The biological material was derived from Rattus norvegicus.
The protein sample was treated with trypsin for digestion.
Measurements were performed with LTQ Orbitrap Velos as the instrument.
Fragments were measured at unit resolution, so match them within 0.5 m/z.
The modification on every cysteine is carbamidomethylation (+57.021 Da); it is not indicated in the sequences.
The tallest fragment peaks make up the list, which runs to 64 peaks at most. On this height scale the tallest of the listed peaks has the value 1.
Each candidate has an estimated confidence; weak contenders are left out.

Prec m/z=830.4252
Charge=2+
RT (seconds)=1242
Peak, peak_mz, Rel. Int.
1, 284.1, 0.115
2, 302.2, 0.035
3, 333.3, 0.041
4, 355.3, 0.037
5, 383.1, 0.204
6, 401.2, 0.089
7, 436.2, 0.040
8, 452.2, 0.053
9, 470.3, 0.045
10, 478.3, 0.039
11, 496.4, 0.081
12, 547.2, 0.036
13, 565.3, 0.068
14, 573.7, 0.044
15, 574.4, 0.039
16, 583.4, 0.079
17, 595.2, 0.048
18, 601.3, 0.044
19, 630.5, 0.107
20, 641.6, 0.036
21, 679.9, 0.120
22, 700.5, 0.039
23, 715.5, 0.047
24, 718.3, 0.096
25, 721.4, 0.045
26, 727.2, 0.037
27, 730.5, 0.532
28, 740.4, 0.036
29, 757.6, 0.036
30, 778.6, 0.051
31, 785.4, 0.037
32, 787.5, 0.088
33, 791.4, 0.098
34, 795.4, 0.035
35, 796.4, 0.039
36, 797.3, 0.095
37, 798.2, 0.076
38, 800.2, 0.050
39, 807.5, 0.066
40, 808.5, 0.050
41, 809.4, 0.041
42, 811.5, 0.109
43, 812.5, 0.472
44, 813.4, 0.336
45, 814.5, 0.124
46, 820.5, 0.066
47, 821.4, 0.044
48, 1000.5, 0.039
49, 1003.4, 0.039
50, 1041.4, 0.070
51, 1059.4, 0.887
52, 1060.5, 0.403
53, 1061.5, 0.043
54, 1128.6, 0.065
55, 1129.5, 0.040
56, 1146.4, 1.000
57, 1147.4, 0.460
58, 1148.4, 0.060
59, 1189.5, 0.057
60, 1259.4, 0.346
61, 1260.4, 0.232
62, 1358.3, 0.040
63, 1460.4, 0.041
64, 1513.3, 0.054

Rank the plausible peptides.
#1 TVTVISPEDEQKGEK (prob. 99%)

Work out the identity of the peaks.
284.1,b(3)-H2O
302.2,b(3)
333.3,y(3)
383.1,b(4)-H2O
401.2,b(4)
496.4,b(5)-H2O
573.7,y(10)²⁺
583.4,b(6)-H2O
601.3,b(6)
630.5,y(11)²⁺
679.9,y(12)²⁺
718.3,y(6)
730.5,y(13)²⁺
1041.4,y(9)-H2O
1059.4,y(9)
1060.5,y(9) 13C
1128.6,y(10)-H2O
1146.4,y(10)
1147.4,y(10) 13C
1259.4,y(11)
1260.4,y(11) 13C

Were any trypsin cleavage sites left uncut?
The sequence shows 1: after K12.

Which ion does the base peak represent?
m/z: 1146.4 | Ion: y(10) | Description: the last 10 residues (SPEDEQKGEK), charge 1+

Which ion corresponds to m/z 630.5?
mz=630.5; ion=y(11)²⁺; description=the last 11 residues (ISPEDEQKGEK), charge 2+